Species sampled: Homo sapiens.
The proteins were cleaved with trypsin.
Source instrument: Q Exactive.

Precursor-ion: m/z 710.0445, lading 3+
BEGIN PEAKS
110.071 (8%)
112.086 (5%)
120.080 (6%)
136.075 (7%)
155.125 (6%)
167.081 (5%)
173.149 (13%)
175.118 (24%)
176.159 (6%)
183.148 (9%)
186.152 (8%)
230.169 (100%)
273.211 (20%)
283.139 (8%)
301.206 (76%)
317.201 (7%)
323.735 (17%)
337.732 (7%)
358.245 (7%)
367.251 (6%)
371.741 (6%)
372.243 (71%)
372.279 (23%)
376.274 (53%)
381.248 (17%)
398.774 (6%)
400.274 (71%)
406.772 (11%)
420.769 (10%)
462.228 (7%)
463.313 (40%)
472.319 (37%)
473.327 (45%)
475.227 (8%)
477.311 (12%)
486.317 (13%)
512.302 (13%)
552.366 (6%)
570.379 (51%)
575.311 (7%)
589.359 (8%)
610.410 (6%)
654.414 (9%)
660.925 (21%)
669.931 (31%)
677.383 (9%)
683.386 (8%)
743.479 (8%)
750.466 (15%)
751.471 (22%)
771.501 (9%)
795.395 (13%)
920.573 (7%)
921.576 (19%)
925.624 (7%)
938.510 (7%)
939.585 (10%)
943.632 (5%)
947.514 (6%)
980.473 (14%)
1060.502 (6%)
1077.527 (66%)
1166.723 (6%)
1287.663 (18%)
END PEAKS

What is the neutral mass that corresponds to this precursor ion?
The value is 2127.112 Da, the product of (m/z − 1.00728) and 3.

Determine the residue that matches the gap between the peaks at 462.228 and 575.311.
The gap equals 113.083 and corresponds to leucine or isoleucine (L/I), which has a residue mass of 113.084.

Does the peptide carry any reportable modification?
Yes. The peptide carries the following: a TMT 6/10/11-plex tag on the N-terminus, a TMT 6/10/11-plex tag on K2 and phosphorylation on S3.

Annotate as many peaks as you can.
imm(R-NH3): 112.086
imm(Y): 136.075
y(1): 175.118
tag ion: 230.169
int(PGQ): 283.139
b(1): 317.201
b(2)^2: 337.732
b(3)-H3PO4^2: 372.243
b(4)-H3PO4^2: 420.769
y(4): 462.228
b(5)-H3PO4^2: 477.311
y(5): 575.311
prec-H3PO4^3: 677.383
b(3)-H3PO4: 743.479
y(7): 795.395
b(4): 938.510
y(9): 980.473
y(10)-NH3: 1060.502
y(10): 1077.527
y(12): 1287.663

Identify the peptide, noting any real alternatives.
[+229.1629]-SK[+229.1629]S[+79.9663]PIPGQGYLGTER
Reliability: confident

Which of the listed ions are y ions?
y1, y4, y5, y7, y9, y10 and y12.

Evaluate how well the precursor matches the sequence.
With a calculated m/z of 710.0450, the error comes to -0.7 ppm.

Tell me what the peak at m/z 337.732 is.
The peak at m/z 337.732 is the ion b(2)^2, which here means the first 2 residues (SK), charge 2+.